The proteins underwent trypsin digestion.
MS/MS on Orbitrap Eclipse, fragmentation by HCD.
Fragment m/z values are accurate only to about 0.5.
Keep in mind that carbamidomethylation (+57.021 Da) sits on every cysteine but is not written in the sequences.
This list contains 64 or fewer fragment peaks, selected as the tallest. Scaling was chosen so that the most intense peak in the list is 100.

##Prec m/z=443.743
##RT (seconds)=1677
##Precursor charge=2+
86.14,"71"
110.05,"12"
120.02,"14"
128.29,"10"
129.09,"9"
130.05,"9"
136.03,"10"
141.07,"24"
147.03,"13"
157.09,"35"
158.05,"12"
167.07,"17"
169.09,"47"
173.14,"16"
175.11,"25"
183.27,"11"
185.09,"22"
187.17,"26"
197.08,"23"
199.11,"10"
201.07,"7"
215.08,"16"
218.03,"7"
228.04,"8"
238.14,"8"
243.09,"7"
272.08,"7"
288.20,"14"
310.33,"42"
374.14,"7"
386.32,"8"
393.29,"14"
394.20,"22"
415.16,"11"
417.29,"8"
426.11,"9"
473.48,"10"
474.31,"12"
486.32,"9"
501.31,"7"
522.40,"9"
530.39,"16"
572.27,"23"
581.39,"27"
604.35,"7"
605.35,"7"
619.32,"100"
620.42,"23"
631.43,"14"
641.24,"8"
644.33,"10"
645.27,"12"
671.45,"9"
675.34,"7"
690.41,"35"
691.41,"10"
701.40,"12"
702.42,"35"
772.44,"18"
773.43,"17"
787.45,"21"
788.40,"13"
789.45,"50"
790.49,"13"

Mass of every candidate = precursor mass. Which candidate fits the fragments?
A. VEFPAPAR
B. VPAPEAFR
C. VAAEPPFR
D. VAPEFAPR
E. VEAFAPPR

B

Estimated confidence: almost certain, 99%
Fragment assignments: y1 = 175.11, y3 = 393.29, y4 = 522.40, y5 = 619.32, y5²⁺ = 310.33, y6 = 690.41, y7 = 787.45, y7²⁺ = 394.20, b2 = 197.08, y1-H2O = 157.09, a2 = 169.09, F immonium = 120.02, y5+i = 620.42, y6+i = 691.41, y7+i = 788.40